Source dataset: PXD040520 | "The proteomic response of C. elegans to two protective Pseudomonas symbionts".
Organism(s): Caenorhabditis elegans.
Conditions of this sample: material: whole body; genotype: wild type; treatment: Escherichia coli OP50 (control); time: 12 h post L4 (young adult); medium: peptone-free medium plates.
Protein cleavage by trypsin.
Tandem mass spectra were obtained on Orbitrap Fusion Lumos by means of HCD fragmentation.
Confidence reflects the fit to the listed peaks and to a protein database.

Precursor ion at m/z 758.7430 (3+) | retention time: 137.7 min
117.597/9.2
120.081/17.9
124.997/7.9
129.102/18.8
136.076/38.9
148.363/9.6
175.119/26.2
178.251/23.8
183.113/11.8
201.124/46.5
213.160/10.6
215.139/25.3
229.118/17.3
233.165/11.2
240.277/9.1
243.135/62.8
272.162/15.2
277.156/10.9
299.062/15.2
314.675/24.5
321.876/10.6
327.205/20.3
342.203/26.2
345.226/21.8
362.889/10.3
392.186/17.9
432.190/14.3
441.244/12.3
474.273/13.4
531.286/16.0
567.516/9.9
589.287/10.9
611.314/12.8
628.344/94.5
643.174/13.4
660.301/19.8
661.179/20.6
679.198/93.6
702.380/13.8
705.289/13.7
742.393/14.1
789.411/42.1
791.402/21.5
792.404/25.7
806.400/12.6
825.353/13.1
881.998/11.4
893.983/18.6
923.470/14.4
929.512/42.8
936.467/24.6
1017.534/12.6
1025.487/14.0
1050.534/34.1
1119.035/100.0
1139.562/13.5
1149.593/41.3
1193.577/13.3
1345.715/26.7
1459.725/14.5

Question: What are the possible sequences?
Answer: {"LEVFPTKNPVVNFSLEDIGR": 0.99}

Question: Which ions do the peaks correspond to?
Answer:
mz,ion
175.119,y_1
345.226,y_3
702.380,y_6
789.411,y_7
1149.593,y_10
1345.715,y_12
243.135,b_2
342.203,b_3
929.512,b_8
215.139,a_2
327.205,int(PTK)
441.244,int(PTKN)
474.273,int(FPTK)
120.081,Imm-F

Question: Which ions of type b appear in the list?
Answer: b2, b3 and b8.

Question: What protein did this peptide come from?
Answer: Piwi domain-containing protein (ppw-2, Q9N585), residues 207 to 226.

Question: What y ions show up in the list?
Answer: y1, y3, y6, y7, y10 and y12.

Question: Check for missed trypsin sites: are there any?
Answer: Number missed: 1, directly after K7.